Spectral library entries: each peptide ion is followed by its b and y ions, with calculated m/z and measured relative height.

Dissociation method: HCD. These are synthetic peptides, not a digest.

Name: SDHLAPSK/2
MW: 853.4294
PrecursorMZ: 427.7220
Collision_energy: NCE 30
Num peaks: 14
147.113 62 y1
203.066 8 b2
234.145 18 y2
326.692 100 y6²⁺
331.198 82 y3
340.125 72 b3
384.206 27 y7²⁺
402.235 51 y4
453.209 38 b4
515.319 51 y5
524.246 67 b5
621.299 6 b6
652.378 12 y6
708.331 10 b7

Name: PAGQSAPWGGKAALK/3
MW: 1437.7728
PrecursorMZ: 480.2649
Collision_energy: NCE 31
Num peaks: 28
147.113 31 y1
169.097 25 b2
226.119 11 b3
260.197 6 y2
294.197 3 y6²⁺
322.708 10 y7²⁺
331.234 4 y3
354.177 24 b4
402.271 9 y4
415.748 5 y8²⁺
441.209 24 b5
464.274 100 y9²⁺
499.793 8 y10²⁺
512.246 41 b6
530.366 3 y5
543.309 11 y11²⁺
554.780 3 b12²⁺
587.388 12 y6
590.299 6 b13²⁺
607.338 8 y12²⁺
609.299 13 b7
635.849 27 y13²⁺
644.409 73 y7
671.367 20 y14²⁺
830.488 36 y8
927.541 57 y9
998.578 5 y10
1085.610 6 y11

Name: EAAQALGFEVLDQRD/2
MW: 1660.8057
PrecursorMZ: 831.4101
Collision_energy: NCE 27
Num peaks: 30
201.087 10 b2
272.124 8 b3
290.146 6 y2
400.183 13 b4
418.204 31 y3
471.220 26 b5
533.231 22 y4
539.762 1 y9²⁺
584.304 15 b6
596.304 2 y10²⁺
631.822 1 y11²⁺
641.325 5 b7
646.315 22 y5
695.852 5 y12²⁺
731.370 3 y13²⁺
745.384 17 y6
764.891 1 b14²⁺
788.394 4 b8
874.427 24 y7
917.436 3 b9
1016.505 3 b10
1021.495 20 y8
1078.516 100 y9
1129.589 2 b11
1191.600 42 y10
1244.616 1 b12
1262.638 30 y11
1372.674 1 b13
1390.696 3 y12
1461.733 2 y13

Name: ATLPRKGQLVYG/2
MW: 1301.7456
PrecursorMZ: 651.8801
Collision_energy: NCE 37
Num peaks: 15
173.092 81 b2
239.103 100 y2
426.756 14 b8²⁺
483.298 25 b9²⁺
509.296 5 y9²⁺
532.832 7 b10²⁺
539.330 13 b5
667.425 16 b6
724.446 11 b7
852.505 61 b8
920.531 8 y8
965.589 55 b9
1017.584 96 y9
1064.657 40 b10
1130.668 17 y10

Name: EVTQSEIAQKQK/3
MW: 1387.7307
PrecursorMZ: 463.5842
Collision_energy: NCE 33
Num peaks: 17
138.089 7 y2²⁺
147.113 18 y1
229.118 11 b2
275.171 16 y2
301.685 13 y5²⁺
330.166 12 b3
358.227 21 y6²⁺
403.266 33 y3
422.748 10 y7²⁺
466.264 63 y8²⁺
530.293 13 y9²⁺
531.325 28 y4
580.817 37 y10²⁺
602.362 100 y5
715.446 45 y6
844.489 20 y7
931.521 71 y8

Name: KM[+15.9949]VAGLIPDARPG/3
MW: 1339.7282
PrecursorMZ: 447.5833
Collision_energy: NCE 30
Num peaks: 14
173.092 4 y2
276.138 2 b2
306.659 100 y6²⁺
329.193 1 y3
363.201 1 y7²⁺
365.220 1 b7²⁺
400.230 69 y4
446.243 2 b4
503.265 12 b5
515.257 40 y5
612.310 98 y6
616.349 72 b6
725.394 1 y7
729.433 10 b7

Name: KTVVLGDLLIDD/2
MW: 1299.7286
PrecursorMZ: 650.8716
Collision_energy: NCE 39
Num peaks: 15
134.045 42 y1
230.150 7 b2
249.072 100 y2
329.218 12 b3
357.213 3 b7²⁺
362.156 9 y3
428.287 23 b4
470.297 5 b9²⁺
541.371 23 b5
598.392 8 b6
713.419 66 b7
760.372 1 y7
826.503 73 b8
939.587 35 b9
1052.671 2 b10

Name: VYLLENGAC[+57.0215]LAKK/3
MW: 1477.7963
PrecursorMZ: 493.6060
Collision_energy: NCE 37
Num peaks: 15
147.113 37 y1
263.139 61 b2
275.208 28 y2
346.245 31 y3
431.234 27 y8²⁺
459.329 22 y4
495.755 8 y9²⁺
552.298 18 y10²⁺
608.840 6 y11²⁺
619.360 40 y5
690.397 21 y6
747.418 60 y7
861.461 91 y8
990.504 100 y9
1103.588 36 y10

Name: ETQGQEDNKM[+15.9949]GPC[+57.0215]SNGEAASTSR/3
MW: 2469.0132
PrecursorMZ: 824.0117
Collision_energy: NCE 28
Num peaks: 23
231.098 10 b2
363.199 11 y3
450.231 24 y4
521.268 38 y5
544.236 14 b5
592.305 60 y6
618.767 42 y12²⁺
647.278 20 y13²⁺
673.279 10 b6
720.796 13 y14²⁺
778.369 52 y8
784.843 34 y15²⁺
788.306 7 b7
841.865 37 y16²⁺
892.412 33 y9
899.378 41 y17²⁺
963.899 88 y18²⁺
979.444 37 y10
1027.929 23 y19²⁺
1056.439 100 y20²⁺
1139.475 9 y11
1236.527 11 y12
1293.549 16 y13